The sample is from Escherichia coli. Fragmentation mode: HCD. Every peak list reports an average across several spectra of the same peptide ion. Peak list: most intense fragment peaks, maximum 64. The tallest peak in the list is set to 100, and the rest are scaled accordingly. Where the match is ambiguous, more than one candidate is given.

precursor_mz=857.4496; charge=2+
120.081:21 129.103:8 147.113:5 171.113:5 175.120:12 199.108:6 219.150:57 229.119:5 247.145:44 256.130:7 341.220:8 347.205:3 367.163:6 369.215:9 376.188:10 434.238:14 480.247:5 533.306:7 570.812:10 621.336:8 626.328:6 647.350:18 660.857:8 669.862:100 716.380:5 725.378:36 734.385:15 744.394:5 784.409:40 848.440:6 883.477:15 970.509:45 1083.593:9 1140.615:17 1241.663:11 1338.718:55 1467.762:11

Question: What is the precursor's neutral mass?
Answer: Using (m/z − 1.00728) × 2, the mass is 1712.885 Da.

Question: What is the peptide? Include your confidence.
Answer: {"FVEPTGLSVHNVSTAR": "secure"}

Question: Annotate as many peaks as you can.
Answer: 120.081 -> imm F; 171.113 -> internal GL; 175.120 -> y1; 199.108 -> internal PT; 219.150 -> a2; 229.119 -> internal VE; 247.145 -> b2; 256.130 -> internal PTG; 347.205 -> y3; 369.215 -> internal PTGL; 376.188 -> b3; 434.238 -> y4; 533.306 -> y5; 570.812 -> y11(2+); 621.336 -> y12(2+); 647.350 -> y6; 660.857 -> y13-H2O(2+); 669.862 -> y13(2+); 725.378 -> y14-H2O(2+); 734.385 -> y14(2+); 744.394 -> b7; 784.409 -> y7; 848.440 -> prec-H2O(2+); 883.477 -> y8; 970.509 -> y9; 1083.593 -> y10; 1140.615 -> y11; 1241.663 -> y12; 1338.718 -> y13; 1467.762 -> y14

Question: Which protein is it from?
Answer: D-alanyl-D-alanine endopeptidase (pbpG, P0AFI5), residues 161 to 176.

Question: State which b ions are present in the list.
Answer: b2, b3 and b7.